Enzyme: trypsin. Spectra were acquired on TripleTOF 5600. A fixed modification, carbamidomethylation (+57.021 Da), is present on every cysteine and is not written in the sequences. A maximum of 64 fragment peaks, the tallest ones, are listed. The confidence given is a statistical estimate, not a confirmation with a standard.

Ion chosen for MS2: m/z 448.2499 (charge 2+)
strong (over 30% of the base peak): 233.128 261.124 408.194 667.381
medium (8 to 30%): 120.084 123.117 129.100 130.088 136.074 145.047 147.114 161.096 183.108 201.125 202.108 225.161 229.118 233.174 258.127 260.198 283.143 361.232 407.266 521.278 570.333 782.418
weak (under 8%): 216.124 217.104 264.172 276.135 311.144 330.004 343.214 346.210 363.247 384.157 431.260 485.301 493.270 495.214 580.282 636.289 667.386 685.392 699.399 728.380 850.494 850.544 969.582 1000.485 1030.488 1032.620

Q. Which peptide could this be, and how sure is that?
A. IDPYFLK [95%]; IDPYFIK [5%]
Leucine and isoleucine cannot be told apart here.

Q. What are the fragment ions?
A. Imm-F at 120.084, y1-NH3+ at 130.088, Imm-Y at 136.074, y1+ at 147.114, a2+ at 201.125, b2+ at 229.118, internal PY-CO at 233.128, y2+ at 260.198, internal PY at 261.124, y3+ at 407.266, internal PYF at 408.194, internal PYFL at 521.278, y4+ at 570.333, y5+ at 667.381, y6+ at 782.418

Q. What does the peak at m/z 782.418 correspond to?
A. m/z 782.418 is assigned as y6+, that is, the last 6 residues (DPYFLK), charge 1+.

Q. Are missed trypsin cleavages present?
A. Zero missed sites.